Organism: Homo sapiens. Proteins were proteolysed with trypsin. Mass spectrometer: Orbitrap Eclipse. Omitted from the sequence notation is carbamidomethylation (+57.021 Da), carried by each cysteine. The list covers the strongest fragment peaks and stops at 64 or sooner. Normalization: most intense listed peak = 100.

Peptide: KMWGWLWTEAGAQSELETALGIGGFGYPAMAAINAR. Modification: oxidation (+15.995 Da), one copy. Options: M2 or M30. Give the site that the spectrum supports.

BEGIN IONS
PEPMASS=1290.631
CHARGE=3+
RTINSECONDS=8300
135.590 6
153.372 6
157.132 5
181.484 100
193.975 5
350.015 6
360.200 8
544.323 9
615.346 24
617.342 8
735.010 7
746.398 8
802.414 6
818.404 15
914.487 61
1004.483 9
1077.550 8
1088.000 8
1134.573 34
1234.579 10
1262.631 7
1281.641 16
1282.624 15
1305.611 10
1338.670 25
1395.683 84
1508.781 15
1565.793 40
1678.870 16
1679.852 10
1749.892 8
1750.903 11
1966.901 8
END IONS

Answer: M2 (KM[Oxidation]WGWLWTEAGAQSELETALGIGGFGYPAMAAINAR). It is M2, and not M30, that fits y9 at 914.487, y14 at 1395.683 and y16 at 1565.793.

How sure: 98%
Peak assignments: y3 at 360.20 | y5 at 544.32 | y7 at 746.40 | y9 at 914.49 | y10 at 1077.55 | y11 at 1134.57 | y12 at 1281.64 | y13 at 1338.67 | y14 at 1395.68 | y15 at 1508.78 | y16 at 1565.79 | y17 at 1678.87 | b6 at 818.40 | b7 at 1004.48 | b9 at 1234.58 | b10 at 1305.61 | b19-NH3(2+) at 1088.00